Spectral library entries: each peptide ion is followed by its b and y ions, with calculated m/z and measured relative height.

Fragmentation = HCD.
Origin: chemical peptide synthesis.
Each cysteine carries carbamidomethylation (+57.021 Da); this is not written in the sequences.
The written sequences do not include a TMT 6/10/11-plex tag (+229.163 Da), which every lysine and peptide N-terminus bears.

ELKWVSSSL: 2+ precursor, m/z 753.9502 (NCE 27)
219.134 40 y2+
359.213 160 b1+
393.198 20 y4+
472.297 80 b2+
492.266 20 y5+
508.321 250 b4++
557.855 999 b5++
601.371 500 b6++
644.887 529 b7++
678.346 40 y6+
688.403 709 b8++
829.555 70 b3+
1015.634 30 b4+
1035.604 70 y7+
1114.703 40 b5+
1148.688 80 y8+

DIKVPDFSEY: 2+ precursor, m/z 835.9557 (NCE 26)
345.197 90 b1+
506.334 10 b5++
545.224 10 y4+
563.847 999 b6++
637.381 200 b7++
680.897 210 b8++
745.419 739 b9++
757.304 160 y6+
815.539 80 b3+
856.372 40 y7+
914.608 180 b4+
1126.687 20 b6+
1213.630 40 y8+
1326.714 60 y9+
1360.788 10 b8+

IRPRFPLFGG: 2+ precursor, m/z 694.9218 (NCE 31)
280.129 420 y3+
343.254 509 b1+
450.292 559 b5++
498.819 140 b6++
499.355 799 b2+
523.798 210 y9++
555.361 669 b7++
628.895 609 b8++
637.334 240 y6+
657.406 609 b9++
752.509 440 b4+
890.488 999 y8+
1046.589 140 y9+